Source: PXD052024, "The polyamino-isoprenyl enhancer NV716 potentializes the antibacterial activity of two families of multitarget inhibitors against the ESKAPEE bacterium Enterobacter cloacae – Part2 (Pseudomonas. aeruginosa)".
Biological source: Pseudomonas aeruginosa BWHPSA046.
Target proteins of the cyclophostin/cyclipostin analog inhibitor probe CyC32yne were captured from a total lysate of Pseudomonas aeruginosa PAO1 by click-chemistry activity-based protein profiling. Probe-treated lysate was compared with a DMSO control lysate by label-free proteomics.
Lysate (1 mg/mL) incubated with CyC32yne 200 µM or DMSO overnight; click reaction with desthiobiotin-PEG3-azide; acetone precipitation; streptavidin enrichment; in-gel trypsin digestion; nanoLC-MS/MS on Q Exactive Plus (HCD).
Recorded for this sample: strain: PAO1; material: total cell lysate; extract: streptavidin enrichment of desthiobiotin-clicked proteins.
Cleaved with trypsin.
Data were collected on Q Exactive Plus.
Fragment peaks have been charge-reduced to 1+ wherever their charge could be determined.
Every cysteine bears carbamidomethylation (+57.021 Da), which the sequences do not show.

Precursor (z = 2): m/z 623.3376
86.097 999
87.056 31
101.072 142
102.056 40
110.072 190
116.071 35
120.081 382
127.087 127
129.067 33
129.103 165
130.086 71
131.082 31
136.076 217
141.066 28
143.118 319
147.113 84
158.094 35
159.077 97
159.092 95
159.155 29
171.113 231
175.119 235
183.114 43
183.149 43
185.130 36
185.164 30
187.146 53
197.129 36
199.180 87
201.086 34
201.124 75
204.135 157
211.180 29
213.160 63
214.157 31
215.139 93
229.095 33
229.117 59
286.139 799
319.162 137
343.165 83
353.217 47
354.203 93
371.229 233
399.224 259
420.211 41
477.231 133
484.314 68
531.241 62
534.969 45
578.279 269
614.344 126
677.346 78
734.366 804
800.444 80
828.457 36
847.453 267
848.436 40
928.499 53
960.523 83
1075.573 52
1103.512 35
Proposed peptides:
* GLDLIGVTGTN[+0.9840]GK (prob. 0.99)
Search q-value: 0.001 | Taxon: Pseudomonas aeruginosa | Observed mass: 1244.661 Da | Order not shown by the fragments: G1-L2
Ions assigned: 86.097 -> immonium L/I, 129.103 -> y1-H2O, 130.086 -> y1-NH3, 131.082 -> internal TG-CO, 141.066 -> internal TG-H2O, 143.118 -> a2, 147.113 -> y1, 159.077 -> internal TG, 171.113 -> b2, 183.114 -> internal VT-H2O, 201.124 -> internal VT, 204.135 -> y2, 229.117 -> internal LD, 286.139 -> b3, 319.162 -> y3, 371.229 -> a4, 399.224 -> b4, 420.211 -> y4, 477.231 -> y5, 578.279 -> y6, 677.346 -> y7, 734.366 -> y8, 847.453 -> y9, 1075.573 -> y11